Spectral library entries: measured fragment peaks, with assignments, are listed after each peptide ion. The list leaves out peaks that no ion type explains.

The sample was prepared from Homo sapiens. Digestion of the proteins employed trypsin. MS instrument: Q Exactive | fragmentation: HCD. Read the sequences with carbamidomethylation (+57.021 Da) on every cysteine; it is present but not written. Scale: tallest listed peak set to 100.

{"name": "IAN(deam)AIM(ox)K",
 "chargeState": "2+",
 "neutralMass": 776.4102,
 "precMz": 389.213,
 "ions": [[600.334,100,"y6-CH4SO"],[157.133,85,"a2"],[664.332,83,"y6"],[294.148,78,"y2"],[529.297,70,"y5-CH4SO"],[129.102,53,"y1-H2O"],[593.295,47,"y5"],[230.150,39,"y2-CH4SO"],[185.128,35,"b2"],[258.108,32,"int(AN(deam)A)"],[300.155,30,"b3"],[478.269,29,"y4"],[147.113,23,"y1"],[414.270,18,"y4-CH4SO"],[371.192,15,"b4"],[343.198,14,"a4"],[130.086,14,"y1-NH3"],[407.231,14,"y3"],[343.234,10,"y3-CH4SO"],[276.138,10,"y2-H2O"]]}
Certainty: firm